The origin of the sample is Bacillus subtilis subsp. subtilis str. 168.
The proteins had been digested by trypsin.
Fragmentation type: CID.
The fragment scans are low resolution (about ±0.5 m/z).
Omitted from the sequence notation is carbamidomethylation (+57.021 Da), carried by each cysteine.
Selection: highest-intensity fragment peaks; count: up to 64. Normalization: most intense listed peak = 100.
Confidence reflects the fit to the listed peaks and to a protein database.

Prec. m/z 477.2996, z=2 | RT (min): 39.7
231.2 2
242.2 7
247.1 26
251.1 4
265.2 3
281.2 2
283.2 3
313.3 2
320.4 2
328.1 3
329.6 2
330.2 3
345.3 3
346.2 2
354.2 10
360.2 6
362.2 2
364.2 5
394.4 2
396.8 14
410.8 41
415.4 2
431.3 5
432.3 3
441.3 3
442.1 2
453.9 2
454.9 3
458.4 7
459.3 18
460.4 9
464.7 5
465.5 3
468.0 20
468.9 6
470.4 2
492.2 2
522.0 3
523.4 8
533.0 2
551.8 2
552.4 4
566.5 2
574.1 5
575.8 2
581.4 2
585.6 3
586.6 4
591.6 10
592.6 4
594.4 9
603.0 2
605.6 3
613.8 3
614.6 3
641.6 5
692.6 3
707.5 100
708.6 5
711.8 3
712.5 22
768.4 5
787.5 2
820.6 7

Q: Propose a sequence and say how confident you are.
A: LKAPIAIID
Probability: 90%
Next best: nothing close

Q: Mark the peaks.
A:
m/z 242.2: b2
m/z 247.1: y2
m/z 313.3: b3
m/z 354.2: b7++
m/z 360.2: y3
m/z 410.8: b8++
m/z 431.3: y4
m/z 523.4: b5
m/z 594.4: b6
m/z 707.5: b7
m/z 708.6: b7 13C
m/z 712.5: y7
m/z 820.6: b8

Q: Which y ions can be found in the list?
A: y2, y3, y4 and y7.

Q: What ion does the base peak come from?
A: m/z 707.5 is b7: the first 7 residues (LKAPIAI), charge 1+.